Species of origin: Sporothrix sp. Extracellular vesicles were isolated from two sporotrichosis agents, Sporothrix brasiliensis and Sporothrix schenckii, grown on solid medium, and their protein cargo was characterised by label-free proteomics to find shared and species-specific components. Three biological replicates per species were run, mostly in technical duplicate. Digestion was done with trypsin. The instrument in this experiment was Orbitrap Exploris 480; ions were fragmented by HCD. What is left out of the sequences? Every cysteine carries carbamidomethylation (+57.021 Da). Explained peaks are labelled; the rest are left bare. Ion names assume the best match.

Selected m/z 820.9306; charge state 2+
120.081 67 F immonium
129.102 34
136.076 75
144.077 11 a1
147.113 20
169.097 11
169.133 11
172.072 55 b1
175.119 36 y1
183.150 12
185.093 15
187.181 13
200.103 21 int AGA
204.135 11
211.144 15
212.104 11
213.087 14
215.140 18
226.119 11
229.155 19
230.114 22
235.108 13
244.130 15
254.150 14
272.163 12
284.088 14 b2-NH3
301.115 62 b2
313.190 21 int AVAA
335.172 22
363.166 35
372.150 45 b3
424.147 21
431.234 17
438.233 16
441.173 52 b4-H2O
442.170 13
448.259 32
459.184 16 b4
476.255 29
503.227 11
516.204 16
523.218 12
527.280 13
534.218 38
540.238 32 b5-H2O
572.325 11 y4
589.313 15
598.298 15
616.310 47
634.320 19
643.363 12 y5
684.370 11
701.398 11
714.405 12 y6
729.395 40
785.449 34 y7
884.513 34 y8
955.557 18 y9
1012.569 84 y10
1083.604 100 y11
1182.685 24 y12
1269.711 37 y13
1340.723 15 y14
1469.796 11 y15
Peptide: (+43.01)-QEASVAGAVAAAHFIR
Posterior probability: 90%
Could also be: none close
Modified residues: carbamylation on the N-terminus
Cleavages seen: 13 of 15
Measured neutral mass: 1639.847 Da